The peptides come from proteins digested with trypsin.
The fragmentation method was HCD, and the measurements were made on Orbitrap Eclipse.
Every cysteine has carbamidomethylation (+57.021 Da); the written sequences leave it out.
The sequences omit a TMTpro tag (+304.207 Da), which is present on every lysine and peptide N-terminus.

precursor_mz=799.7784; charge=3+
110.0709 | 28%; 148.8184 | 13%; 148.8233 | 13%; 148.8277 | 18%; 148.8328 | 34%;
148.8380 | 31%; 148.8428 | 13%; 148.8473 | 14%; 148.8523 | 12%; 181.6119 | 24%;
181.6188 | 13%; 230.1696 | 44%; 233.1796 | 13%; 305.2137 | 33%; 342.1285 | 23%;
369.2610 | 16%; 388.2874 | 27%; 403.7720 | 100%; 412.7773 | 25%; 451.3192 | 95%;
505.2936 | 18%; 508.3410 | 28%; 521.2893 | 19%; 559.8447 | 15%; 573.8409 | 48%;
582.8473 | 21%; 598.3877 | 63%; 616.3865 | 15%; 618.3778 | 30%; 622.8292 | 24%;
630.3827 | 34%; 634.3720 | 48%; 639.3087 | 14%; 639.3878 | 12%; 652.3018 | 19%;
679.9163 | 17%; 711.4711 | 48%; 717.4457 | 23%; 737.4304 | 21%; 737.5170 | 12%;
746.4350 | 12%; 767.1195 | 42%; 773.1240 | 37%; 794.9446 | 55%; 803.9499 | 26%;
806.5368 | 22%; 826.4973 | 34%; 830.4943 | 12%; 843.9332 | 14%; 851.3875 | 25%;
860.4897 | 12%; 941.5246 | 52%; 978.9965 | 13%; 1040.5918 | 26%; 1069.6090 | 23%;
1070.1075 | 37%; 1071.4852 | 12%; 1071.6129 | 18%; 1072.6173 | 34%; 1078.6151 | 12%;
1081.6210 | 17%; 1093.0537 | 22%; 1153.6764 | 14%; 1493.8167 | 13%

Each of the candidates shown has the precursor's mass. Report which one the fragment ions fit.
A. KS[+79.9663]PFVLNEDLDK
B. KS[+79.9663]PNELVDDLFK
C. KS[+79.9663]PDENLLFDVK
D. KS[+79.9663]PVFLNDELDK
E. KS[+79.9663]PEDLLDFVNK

(B)

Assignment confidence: confident
Peak labels:
mz,ion
451.3192,y1
598.3877,y2
711.4711,y3
826.4973,y4
941.5246,y5
1040.5918,y6
1153.6764,y7
1493.8167,y10
737.5170,b1
369.2610,b1^2
622.8292,b5^2
843.9332,b9^2
806.5368,b2-H3PO4
403.7720,b2-H3PO4^2
573.8409,b5-H3PO4^2
630.3827,b6-H3PO4^2
679.9163,b7-H3PO4^2
737.4304,b8-H3PO4^2
794.9446,b9-H3PO4^2
767.1195,parent-H3PO4^3
305.2137,intact tag